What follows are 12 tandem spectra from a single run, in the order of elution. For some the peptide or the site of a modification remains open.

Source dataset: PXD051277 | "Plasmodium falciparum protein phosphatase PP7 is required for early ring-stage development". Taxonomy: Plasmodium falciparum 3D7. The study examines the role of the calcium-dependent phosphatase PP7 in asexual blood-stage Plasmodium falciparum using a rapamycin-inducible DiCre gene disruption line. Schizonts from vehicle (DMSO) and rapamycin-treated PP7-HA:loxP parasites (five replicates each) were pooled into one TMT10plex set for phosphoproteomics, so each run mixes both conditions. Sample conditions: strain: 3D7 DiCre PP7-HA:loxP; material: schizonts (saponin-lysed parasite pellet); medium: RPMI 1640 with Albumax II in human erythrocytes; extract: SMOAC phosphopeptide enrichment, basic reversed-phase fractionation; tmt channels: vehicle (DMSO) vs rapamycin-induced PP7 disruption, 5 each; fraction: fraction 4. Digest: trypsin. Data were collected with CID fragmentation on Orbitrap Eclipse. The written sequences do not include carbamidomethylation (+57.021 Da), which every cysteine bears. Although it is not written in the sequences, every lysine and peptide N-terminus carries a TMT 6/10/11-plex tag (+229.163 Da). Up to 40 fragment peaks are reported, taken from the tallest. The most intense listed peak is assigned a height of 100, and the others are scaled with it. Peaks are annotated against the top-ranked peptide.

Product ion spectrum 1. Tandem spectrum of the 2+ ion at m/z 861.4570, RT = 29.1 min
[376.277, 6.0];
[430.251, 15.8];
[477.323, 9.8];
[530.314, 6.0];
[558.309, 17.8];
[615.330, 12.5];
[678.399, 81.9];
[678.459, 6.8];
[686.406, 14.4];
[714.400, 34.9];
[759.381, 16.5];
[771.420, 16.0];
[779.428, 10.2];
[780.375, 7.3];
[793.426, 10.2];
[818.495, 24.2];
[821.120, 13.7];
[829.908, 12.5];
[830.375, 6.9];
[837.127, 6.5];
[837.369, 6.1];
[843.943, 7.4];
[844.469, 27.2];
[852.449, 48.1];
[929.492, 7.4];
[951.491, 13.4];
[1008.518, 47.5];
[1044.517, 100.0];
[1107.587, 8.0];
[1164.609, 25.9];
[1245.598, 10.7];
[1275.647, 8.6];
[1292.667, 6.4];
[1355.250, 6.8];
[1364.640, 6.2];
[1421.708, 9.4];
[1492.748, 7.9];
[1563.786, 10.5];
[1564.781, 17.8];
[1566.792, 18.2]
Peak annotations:
376.277 y1
477.323 y2
678.399 y4
793.426 y5
951.491 y7
1008.518 y8
1107.587 y9
1164.609 y10
1292.667 y11
1421.708 y12
430.251 b2
558.309 b3
615.330 b4
714.400 b5
771.420 b6
929.492 b8
1044.517 b9
1245.598 b11
1275.647 y11-NH3
530.314 a3
686.406 a5
852.449 prec-H2O^2
Sequence: AEQGVGSADSNTK (99%)
Molecular formula: C65[13C]8H122N18[15N]2O27 | Error: -0.2 ppm | Species: Plasmodium falciparum

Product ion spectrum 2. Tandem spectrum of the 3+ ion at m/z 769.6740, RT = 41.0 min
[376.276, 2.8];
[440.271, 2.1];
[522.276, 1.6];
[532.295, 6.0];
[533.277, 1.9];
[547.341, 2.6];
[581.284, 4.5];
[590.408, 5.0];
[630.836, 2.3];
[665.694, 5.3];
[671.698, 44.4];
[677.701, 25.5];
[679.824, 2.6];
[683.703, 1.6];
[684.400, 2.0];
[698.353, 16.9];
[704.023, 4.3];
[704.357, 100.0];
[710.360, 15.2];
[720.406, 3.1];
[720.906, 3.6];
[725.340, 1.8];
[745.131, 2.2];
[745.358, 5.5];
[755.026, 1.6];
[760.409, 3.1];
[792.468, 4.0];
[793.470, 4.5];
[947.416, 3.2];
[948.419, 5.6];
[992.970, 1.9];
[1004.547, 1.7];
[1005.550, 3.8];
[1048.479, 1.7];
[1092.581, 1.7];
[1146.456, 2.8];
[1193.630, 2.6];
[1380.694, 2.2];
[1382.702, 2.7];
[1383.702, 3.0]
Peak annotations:
376.276 y1
547.341 y3
684.400 y4
1146.456 y7
522.276 b2
440.271 b3^2
581.284 b5^2
1048.479 y7-H3PO4
532.295 b5-H3PO4^2
679.824 b7-H3PO4^2
Sequence: YEKS(ph)DNT(ph)S(ph)HGNK (90%)
Molecular formula: C80[13C]12H149N21[15N]3O38P3 | Error: +0.5 ppm | Species: Plasmodium falciparum

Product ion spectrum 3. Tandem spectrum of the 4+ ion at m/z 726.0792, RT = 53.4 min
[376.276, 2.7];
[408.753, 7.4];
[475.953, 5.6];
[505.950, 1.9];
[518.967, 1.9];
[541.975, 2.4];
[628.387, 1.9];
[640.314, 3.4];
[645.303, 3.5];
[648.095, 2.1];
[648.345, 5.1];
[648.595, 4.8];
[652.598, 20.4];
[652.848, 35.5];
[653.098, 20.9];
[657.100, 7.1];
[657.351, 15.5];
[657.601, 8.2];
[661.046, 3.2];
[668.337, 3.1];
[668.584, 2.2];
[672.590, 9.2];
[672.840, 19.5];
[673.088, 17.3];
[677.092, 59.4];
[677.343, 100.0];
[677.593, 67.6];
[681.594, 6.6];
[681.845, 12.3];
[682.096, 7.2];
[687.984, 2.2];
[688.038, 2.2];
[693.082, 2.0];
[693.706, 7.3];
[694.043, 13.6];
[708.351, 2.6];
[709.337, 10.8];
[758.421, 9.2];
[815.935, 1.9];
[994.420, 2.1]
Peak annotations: no ion series assigned
Sequence: no peptide assigned

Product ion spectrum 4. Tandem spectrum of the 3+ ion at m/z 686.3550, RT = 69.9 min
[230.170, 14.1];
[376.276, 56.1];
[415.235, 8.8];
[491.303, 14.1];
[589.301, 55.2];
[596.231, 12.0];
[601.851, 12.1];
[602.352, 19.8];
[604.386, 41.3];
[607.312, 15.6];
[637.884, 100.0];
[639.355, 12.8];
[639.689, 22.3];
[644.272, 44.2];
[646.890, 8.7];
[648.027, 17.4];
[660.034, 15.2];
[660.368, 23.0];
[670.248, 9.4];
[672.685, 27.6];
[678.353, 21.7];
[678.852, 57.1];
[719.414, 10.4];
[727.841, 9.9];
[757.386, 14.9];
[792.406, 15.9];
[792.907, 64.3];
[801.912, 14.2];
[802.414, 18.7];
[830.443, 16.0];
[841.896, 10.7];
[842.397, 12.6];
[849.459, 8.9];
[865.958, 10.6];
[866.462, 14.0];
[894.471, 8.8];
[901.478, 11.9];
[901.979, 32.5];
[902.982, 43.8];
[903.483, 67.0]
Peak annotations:
376.276 y1
491.303 y2
604.386 y3
719.414 y4
601.851 y8^2
830.443 y5-H2O
757.386 b6-H3PO4
678.353 b11-H3PO4^2
792.406 b13-H3PO4^2
230.170 tag ion
Sequence: ACVGGT(ph)VVREDIDK (90%)
Molecular formula: C78[13C]8H148N21[15N]2O30PS | Error: +0.1 ppm | Species: Plasmodium falciparum

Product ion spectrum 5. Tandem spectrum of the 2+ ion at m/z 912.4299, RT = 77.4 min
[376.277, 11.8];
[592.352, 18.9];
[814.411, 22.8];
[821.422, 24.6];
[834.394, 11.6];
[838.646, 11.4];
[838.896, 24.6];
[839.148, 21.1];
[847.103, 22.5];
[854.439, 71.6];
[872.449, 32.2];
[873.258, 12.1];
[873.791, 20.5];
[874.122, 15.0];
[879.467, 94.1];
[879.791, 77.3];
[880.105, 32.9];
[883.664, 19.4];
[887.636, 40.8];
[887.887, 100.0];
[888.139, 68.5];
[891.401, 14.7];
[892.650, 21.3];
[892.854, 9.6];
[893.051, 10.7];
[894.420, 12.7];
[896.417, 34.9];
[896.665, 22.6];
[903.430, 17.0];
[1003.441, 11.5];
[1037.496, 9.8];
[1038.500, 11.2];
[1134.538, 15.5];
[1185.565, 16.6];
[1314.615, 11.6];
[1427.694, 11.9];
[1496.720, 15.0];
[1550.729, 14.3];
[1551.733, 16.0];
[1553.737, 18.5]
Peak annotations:
376.277 y1
592.352 y3
821.422 y5
1037.496 y7
903.430 prec-NH3^2
1038.500 y7 M+1
Sequence: S(ph)IEFTDNDESK via the M+1 peak (50%)

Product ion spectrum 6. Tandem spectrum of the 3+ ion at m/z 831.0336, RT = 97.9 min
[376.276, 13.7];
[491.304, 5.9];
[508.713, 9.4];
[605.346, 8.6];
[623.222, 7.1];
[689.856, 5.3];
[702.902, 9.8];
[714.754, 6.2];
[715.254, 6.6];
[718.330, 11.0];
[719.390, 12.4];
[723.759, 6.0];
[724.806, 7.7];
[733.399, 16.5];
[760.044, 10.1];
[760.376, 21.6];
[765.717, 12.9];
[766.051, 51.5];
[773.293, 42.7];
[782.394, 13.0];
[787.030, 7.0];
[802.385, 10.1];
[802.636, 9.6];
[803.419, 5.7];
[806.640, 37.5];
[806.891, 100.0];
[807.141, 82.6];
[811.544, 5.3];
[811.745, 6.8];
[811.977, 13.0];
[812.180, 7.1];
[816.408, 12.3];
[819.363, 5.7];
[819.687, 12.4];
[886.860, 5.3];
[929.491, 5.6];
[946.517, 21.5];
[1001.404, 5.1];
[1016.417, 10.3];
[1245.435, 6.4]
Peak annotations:
376.276 y1
491.304 y2
605.346 y3
719.390 y4
946.517 y6
1245.435 b7
623.222 b7^2
723.759 b9^2
773.293 b10^2
886.860 b12^2
816.408 y5-NH3
929.491 y6-NH3
1016.417 b6-H3PO4
508.713 b6-H3PO4^2
714.754 b9-H2O^2
715.254 b9-H2O^2 M+1
Sequence: RNT(ph)S(ph)S(ph)VMSNVINNNDK (95%)
Molecular formula: C86[13C]8H164N27[15N]2O41P3S | Error: +0.3 ppm | Species: Plasmodium falciparum

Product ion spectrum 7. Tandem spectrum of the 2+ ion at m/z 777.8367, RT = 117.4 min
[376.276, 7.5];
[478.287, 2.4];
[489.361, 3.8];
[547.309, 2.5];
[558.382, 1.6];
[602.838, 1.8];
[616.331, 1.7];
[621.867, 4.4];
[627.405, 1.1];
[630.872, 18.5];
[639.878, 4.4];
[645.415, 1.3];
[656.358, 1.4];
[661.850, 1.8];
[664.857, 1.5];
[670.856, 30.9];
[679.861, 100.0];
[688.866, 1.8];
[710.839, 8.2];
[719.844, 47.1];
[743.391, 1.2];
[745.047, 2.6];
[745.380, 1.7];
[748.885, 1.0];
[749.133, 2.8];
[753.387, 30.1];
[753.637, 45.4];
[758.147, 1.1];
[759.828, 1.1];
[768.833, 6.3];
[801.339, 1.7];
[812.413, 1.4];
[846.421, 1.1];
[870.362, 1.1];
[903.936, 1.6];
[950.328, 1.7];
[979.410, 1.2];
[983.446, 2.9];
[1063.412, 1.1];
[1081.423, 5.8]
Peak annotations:
376.276 y1
489.361 y2
656.358 y3
743.391 y4
478.287 b2
558.382 y3-H3PO4
645.415 y4-H3PO4
812.413 y5-H3PO4
979.410 y6-H3PO4
547.309 b3-H3PO4
801.339 b5-H3PO4
1081.423 b7-H3PO4
768.833 prec-H2O^2
Sequence: TFS(ph)S(ph)SS(ph)LK (85%)
Molecular formula: C53[13C]8H104N11[15N]2O27P3 | Error: +0.1 ppm | Species: Plasmodium falciparum

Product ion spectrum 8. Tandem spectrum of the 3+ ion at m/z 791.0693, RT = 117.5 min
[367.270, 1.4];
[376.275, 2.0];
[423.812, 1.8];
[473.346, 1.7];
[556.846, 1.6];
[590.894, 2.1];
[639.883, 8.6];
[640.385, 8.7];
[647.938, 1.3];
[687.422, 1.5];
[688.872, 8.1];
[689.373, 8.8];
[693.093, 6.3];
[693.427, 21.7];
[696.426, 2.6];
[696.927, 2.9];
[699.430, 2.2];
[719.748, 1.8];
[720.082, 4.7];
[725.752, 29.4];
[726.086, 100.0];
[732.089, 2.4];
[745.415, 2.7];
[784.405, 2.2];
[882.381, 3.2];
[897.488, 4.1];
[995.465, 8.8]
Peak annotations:
376.275 y1
367.270 y2^2
423.812 y3^2
473.346 y4^2
556.846 y5^2
688.872 y7^2
745.415 y8^2
882.381 b5
995.465 b6
639.883 y7-H3PO4^2
696.426 y8-H3PO4^2
784.405 b5-H3PO4
897.488 b6-H3PO4
640.385 y7-H3PO4^2 M+1
689.373 y7^2 M+1
696.927 y8-H3PO4^2 M+1
Sequence: QIS(ph)EDIPS(ph)S(ph)VIKK (90%)
Molecular formula: C87[13C]12H173N19[15N]3O37P3 | Error: +0.1 ppm | Species: Plasmodium falciparum

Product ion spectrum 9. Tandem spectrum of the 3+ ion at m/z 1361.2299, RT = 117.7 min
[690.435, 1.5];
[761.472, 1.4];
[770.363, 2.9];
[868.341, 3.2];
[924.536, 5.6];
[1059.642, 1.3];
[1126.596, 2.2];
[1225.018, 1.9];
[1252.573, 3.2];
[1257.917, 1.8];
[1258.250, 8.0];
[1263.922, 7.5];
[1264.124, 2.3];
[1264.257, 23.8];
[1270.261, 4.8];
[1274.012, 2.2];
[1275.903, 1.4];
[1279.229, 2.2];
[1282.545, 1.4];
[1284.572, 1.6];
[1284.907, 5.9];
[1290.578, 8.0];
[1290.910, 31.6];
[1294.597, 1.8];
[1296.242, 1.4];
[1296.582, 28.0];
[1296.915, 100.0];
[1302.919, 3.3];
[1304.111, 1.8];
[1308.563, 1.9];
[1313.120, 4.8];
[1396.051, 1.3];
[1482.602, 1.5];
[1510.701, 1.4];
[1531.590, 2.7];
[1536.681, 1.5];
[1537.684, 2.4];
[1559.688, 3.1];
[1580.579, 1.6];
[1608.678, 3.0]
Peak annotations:
690.435 y4
761.472 y5
924.536 y6
1126.596 y8
1536.681 y11
868.341 b6
770.363 b6-H3PO4
1537.684 y11 M+1
Sequence: GANS(ph)NDS(ph)QRNYNFSEMNNINES(ph)SDYANLSK (25%) / GANS(ph)NDSQRNYNFS(ph)EMNNINES(ph)SDYANLSK (20%)
Too few site-determining ions to place the modification firmly.

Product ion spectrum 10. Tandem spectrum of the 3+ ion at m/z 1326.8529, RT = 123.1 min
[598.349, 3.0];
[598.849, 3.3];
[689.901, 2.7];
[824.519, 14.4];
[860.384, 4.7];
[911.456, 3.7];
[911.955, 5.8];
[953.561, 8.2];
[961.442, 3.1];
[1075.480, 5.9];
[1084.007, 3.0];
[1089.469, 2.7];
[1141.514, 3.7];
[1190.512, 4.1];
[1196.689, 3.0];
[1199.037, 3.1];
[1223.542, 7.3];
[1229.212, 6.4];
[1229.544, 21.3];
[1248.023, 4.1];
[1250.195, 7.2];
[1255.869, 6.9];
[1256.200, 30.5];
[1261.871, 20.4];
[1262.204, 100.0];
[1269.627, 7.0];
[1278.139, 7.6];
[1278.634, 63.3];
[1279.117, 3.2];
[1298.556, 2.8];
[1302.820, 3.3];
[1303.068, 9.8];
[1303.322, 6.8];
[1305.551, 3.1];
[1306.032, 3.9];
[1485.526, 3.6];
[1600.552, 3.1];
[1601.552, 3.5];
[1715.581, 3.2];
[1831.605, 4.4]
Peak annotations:
824.519 y5
953.561 y6
598.349 y8^2
860.384 b5
1485.526 b10
1600.552 b11
1715.581 b12
911.456 y13-H3PO4^2
598.849 y8^2 M+1
911.955 y13-H3PO4^2 M+1
1601.552 b11 M+1
Sequence: ENEEENNS(ph)DDDDDNDS(ph)YNS(ph)IEIEPLTHK (60%) / ENEEENNS(ph)DDDDDNDS(ph)Y(ph)NSIEIEPLTHK (15%) / ENEEENNS(ph)DDDDDNDSY(ph)NS(ph)IEIEPLTHK (10%)
Too few site-determining ions to place the modification firmly.
Species: Plasmodium falciparum

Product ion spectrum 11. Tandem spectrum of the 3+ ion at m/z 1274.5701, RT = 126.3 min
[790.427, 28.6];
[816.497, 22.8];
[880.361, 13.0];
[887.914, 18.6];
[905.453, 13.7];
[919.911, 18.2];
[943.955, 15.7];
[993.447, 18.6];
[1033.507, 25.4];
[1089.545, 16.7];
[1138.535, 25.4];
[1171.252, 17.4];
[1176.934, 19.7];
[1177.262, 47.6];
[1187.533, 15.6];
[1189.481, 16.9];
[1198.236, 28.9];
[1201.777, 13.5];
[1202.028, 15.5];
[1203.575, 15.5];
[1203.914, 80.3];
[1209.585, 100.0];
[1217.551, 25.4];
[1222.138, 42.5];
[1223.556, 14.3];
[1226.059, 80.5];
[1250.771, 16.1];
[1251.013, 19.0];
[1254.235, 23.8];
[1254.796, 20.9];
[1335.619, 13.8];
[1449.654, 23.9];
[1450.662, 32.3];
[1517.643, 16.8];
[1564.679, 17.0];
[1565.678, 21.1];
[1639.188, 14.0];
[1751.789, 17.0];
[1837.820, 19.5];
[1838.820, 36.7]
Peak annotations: no ion series assigned
Sequence: no peptide assigned

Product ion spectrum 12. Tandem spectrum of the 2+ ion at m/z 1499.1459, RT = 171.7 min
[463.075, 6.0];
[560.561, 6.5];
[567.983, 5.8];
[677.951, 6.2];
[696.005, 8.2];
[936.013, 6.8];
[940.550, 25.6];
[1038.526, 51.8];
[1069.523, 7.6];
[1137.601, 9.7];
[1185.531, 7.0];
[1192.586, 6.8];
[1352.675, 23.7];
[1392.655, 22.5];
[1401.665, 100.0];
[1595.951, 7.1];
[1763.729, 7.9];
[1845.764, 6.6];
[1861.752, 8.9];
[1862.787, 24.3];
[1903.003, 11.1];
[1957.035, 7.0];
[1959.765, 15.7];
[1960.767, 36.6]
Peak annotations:
1038.526 y7
1137.601 y8
1069.523 b7
1959.765 b14
940.550 y7-H3PO4
1861.752 b14-H3PO4
Sequence: YFTQNADDS(ph)NS(ph)DIVPGMS(ph)PIK (50%)